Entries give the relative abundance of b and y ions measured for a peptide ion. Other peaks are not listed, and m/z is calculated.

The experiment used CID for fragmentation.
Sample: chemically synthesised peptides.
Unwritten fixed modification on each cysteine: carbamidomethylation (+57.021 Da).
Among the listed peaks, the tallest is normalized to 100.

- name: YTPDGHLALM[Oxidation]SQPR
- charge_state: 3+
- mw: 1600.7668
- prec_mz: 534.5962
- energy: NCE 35
"m/z","intensité","attribution"
"175.1190","1","y1+"
"244.1348","1","y4++"
"265.1183","13","b2+"
"272.1717","1","y2+"
"317.6525","1","y5++"
"336.1428","1","b6++"
"362.1711","1","b3+"
"374.1945","1","y6++"
"392.6848","1","b7++"
"400.2303","1","y3+"
"409.7131","1","y7++"
"428.2034","1","b8++"
"466.2551","1","y8++"
"477.1980","1","b4+"
"484.7455","1","b9++"
"487.2623","1","y4+"
"558.2631","1","b10++"
"563.2953","1","y10++"
"634.2977","1","y5+"
"665.8085","2","b12++"
"669.3351","100","y12++"
"719.8590","1","y13++"
"747.3818","1","y6+"
"784.3624","1","b7+"
"818.4189","1","y7+"
"855.3995","1","b8+"
"931.5030","1","y8+"
"968.4836","1","b9+"

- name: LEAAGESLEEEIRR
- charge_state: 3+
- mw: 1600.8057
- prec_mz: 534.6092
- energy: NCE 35
"m/z","intensité","attribution"
"166.1137","1","y2++"
"175.1190","1","y1+"
"243.1339","11","b2+"
"287.1770","1","y4++"
"314.1711","2","b3+"
"331.2201","1","y2+"
"351.6983","1","y5++"
"385.2082","1","b4+"
"416.2196","1","y6++"
"442.2296","1","b5+"
"444.3041","1","y3+"
"472.7616","1","y7++"
"516.2776","4","y8++"
"571.2722","1","b6+"
"573.3467","1","y4+"
"580.7990","1","y9++"
"609.3097","12","y10++"
"644.8282","12","y11++"
"658.3043","1","b7+"
"680.3468","100","y12++"
"702.3893","1","y5+"
"714.3542","1","b13++"
"744.8681","12","y13++"
"771.3883","1","b8+"
"831.4319","1","y6+"
"900.4309","1","b9+"
"944.5160","1","y7+"
"1029.4735","1","b10+"
"1031.5480","1","y8+"
"1158.5161","1","b11+"

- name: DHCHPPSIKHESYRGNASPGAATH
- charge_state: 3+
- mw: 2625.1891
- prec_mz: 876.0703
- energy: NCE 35
"m/z","intensité","attribution"
"253.0931","1","b2+"
"257.1244","1","y2+"
"324.1214","1","b5++"
"328.1616","1","y3+"
"356.1747","1","y8++"
"399.1987","1","y4+"
"413.1238","7","b3+"
"413.1961","7","y9++"
"416.1638","1","b7++"
"456.2201","1","y5+"
"550.1827","10","b4+"
"553.2729","9","y6+"
"601.2891","1","y12++"
"605.2827","1","b10++"
"640.3049","2","y7+"
"644.8051","3","y13++"
"647.2355","1","b5+"
"669.8040","1","b11++"
"709.3264","2","y14++"
"713.3201","1","b12++"
"744.2882","1","b6+"
"777.8558","5","y15++"
"825.3849","2","y9+"
"841.9033","3","y16++"
"882.4064","1","y10+"
"898.4454","1","y17++"
"901.4130","1","b15++"
"941.9614","3","y18++"
"944.4043","2","b8+"
"958.4344","2","b16++"
"990.4877","9","y19++"
"993.9530","3","b17++"
"1037.4690","10","b18++"
"1039.0142","100","y20++"
"1072.4993","3","b9+"
"1085.9954","1","b19++"
"1107.5436","28","y21++"
"1114.5061","3","b20++"
"1150.0247","7","b21++"
"1185.5432","20","b22++"
"1187.5590","11","y22++"
"1201.5708","1","y12+"
"1209.5582","1","b10+"
"1236.0671","19","b23++"
"1288.6029","2","y13+"
"1338.6008","2","b11+"
"1417.6455","1","y14+"
"1554.7043","1","y15+"
"1682.7993","1","y16+"
"1744.7972","1","b14+"
"1882.9154","1","y18+"
"1979.9683","1","y19+"